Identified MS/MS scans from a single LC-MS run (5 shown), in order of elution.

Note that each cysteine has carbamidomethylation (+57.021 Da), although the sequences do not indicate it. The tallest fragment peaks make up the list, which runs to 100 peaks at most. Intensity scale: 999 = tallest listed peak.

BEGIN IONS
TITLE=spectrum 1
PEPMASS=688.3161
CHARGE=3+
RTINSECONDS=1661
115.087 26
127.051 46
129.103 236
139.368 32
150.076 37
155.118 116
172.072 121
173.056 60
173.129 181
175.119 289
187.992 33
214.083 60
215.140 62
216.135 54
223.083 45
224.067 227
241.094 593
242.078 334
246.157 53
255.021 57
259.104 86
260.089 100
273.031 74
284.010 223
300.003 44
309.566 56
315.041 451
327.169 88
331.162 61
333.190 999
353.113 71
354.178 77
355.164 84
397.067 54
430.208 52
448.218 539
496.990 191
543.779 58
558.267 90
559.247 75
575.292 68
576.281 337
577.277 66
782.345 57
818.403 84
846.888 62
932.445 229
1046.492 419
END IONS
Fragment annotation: y1 +R = 175.119, y2 +A = 246.157, y3 +S = 333.190, y4 +N[Deamidated] = 448.218, y5 +Q = 576.281, y7 +EL = 818.403, y8 +N = 932.445, y9 +N = 1046.492, b2 +NG = 172.072, b3 +S = 259.104, y4-H2O = 430.208, y5-H2O = 558.267, y5-NH3 = 559.247, b3-H2O = 241.094, b3-NH3 = 242.078, b4-H2O = 354.178, b4-NH3 = 355.164, SK internal = 216.135, DSK internal = 331.162
Peptide matches: {"NGSIEGEDSKNNELQN[Deamidated]SAR": 0.98}
Modifications: deamidation on N16 | Monoisotopic mass: 2061.9199 Da | Source protein: Zinc finger protein 394 (ZNF394, Q53GI3) | Residues the ladder does not order: N1-G2, I4-K10, E13-L14

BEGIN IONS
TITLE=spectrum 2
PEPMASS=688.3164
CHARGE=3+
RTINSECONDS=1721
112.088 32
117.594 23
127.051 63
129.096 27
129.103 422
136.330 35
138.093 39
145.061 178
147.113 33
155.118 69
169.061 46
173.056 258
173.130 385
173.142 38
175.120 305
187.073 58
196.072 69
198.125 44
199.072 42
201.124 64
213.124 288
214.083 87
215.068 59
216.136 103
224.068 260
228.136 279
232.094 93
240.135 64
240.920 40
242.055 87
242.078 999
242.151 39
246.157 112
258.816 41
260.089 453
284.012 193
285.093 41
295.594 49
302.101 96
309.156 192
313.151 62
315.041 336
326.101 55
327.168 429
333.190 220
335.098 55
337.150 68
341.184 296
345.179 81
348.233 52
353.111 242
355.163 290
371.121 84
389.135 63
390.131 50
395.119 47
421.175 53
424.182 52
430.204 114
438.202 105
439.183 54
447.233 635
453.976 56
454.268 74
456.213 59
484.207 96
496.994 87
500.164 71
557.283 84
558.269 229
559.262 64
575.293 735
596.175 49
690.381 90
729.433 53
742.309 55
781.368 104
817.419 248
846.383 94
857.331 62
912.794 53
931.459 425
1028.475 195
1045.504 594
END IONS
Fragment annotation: y1 +R = 175.120, y2 +A = 246.157, y3 +S = 333.190, y4 +N = 447.233, y5 +Q = 575.293, y7 +EL = 817.419, y8 +N = 931.459, y9 +N = 1045.504, y14++ = 781.368, b2 +N[Deamidated]G = 173.056, b3 +S = 260.089, y4-NH3 = 430.204, y5-H2O = 557.283, y5-NH3 = 558.269, y9-NH3 = 1028.475, b3-H2O = 242.078, b4-H2O = 355.163, b5-H2O = 484.207, a2 = 145.061, a3 = 232.094, EG-H2O internal = 169.061, SI-CO internal = 173.130, EG internal = 187.073, SK-H2O internal = 198.125, SI internal = 201.124, SK internal = 216.136, LQ internal = 242.151, GED internal = 302.101, GEDS internal = 389.135, imm(R-NH3) = 112.088
Peptide matches: {"N[Deamidated]GSIEGEDSKNNELQNSAR": 0.99}
Modifications: deamidation on N1 | Monoisotopic mass: 2061.9199 Da | Source protein: Zinc finger protein 394 (ZNF394, Q53GI3) | Residues the ladder does not order: N1-G2, I4-E5, G6-K10, E13-L14

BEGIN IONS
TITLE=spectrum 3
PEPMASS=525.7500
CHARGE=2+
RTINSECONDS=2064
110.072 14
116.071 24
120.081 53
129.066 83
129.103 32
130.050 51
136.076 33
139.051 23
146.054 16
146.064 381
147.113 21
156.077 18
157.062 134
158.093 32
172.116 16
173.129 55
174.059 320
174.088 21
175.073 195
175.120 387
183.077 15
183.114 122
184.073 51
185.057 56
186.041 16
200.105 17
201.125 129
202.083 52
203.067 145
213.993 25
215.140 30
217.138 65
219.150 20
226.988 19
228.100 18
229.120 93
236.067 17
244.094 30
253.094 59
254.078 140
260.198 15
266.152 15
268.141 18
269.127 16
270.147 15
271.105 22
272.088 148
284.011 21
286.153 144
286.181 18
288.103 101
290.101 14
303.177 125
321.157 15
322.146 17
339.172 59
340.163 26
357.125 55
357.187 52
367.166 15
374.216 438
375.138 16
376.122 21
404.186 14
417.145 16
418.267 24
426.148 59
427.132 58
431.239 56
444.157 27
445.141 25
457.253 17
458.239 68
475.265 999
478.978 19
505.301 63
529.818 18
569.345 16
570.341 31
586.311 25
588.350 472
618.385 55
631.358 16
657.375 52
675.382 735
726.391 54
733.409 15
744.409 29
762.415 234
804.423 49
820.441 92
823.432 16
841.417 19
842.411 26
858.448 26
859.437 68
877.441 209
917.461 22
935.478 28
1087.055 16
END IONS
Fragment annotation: y1 +R = 175.120, y2 +Q = 303.177, y3 +A = 374.216, y4 +T = 475.265, y5 +L = 588.350, y6 +S = 675.382, y7 +S = 762.415, y1-NH3 = 158.093, y2-NH3 = 286.153, y3-NH3 = 357.187, y4-H2O = 457.253, y4-NH3 = 458.239, y5-H2O = 570.341, y6-H2O = 657.375, y7-H2O = 744.409, y8-H2O = 858.448, y8-NH3 = 859.437, SS-H2O internal = 157.062, SL-CO internal = 173.129, NS-CO internal = 174.088, SS internal = 175.073, SL-H2O internal = 183.114, NS-H2O internal = 184.073, AQ internal = 200.105, SL internal = 201.125, NS internal = 202.083, LT internal = 215.140
Peptide matches: {"[Carbamyl]-MNSSLTAQR": 0.90}
Modifications: carbamylation on the N-terminus | Monoisotopic mass: 1049.4924 Da | Source protein: Zinc finger protein 394 (ZNF394, Q53GI3) | Residues the ladder does not order: M1-N2

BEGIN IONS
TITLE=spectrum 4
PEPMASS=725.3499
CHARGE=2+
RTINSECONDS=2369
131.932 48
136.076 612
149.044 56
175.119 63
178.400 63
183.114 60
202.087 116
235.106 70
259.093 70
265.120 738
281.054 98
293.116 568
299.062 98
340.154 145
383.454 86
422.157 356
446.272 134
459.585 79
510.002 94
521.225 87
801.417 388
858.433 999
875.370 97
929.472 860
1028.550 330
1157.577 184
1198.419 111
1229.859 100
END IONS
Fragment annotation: y1 +R = 175.119, y4 +ALS = 446.272, y7 +PEE = 801.417, y8 +G = 858.433, y9 +A = 929.472, y10 +V = 1028.550, y11 +E = 1157.577, b2 +YQ[Deamidated] = 293.116, b3 +E = 422.157, b4 +V = 521.225, b8 = 875.370, a2 = 265.120, Q[Deamidated]E internal = 259.093, imm(Y) = 136.076
Peptide matches: {"YQ[Deamidated]EVAGPEEALSR": 0.99}
Modifications: deamidation on Q2 | Monoisotopic mass: 1448.6783 Da | Source protein: Zinc finger protein 394 (ZNF394, Q53GI3) | Residues the ladder does not order: Y1-Q2, P7-E8, A10-S12

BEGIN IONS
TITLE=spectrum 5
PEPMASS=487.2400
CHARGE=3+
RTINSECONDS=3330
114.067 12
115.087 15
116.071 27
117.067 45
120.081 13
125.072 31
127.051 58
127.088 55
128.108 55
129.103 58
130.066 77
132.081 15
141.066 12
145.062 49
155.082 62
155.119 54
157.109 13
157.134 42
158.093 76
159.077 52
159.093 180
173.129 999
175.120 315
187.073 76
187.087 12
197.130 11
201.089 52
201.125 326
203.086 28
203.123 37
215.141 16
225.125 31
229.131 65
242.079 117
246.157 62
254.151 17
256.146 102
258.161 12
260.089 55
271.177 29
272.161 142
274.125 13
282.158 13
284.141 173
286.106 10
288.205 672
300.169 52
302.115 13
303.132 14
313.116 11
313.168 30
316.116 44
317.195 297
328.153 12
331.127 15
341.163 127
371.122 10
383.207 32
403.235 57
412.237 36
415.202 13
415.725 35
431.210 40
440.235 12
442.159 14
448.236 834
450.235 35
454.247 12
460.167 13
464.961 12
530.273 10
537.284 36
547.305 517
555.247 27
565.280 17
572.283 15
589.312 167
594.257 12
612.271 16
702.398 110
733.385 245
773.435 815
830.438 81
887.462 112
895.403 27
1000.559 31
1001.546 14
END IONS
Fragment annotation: y1 +R = 175.120, y2 +A = 246.157, y3 +A = 317.195, y4 +M = 448.236, y5 +V = 547.305, y6 +W = 733.385, y7 +P = 830.438, y7++ = 415.725, y8 +G = 887.462, b2 +GS = 145.062, b3 +D = 260.089, b4 +A = 331.127, b5 +E = 460.167, y1-H2O = 157.109, y1-NH3 = 158.093, y2-NH3 = 229.131, y3-NH3 = 300.169, y4-NH3 = 431.210, y5-NH3 = 530.273, b2-H2O = 127.051, b3-H2O = 242.079, b4-H2O = 313.116, b5-H2O = 442.159, b6-H2O = 555.247, b7-H2O = 612.271, b9-H2O = 895.403, a2 = 117.067, a4 = 303.132, GP-CO internal = 127.088, GP internal = 155.082, DA-CO internal = 159.077, DA internal = 187.073, AE internal = 201.089, MA internal = 203.086, PW-CO internal = 256.146, MAA internal = 274.125, PW internal = 284.141, DAE internal = 316.116, GPW internal = 341.163, PWV internal = 383.207, GPWV internal = 440.235, LGPW internal = 454.247, imm(W) = 159.093
Peptide matches: {"GSDAELGPWVMAAR": 0.99}
Modifications: none | Monoisotopic mass: 1458.6925 Da | Source protein: Zinc finger protein 394 (ZNF394, Q53GI3) | Residues the ladder does not order: G1-S2

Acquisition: Species of origin: Homo sapiens. Proteins were subjected to digestion with trypsin. Fragmented using HCD.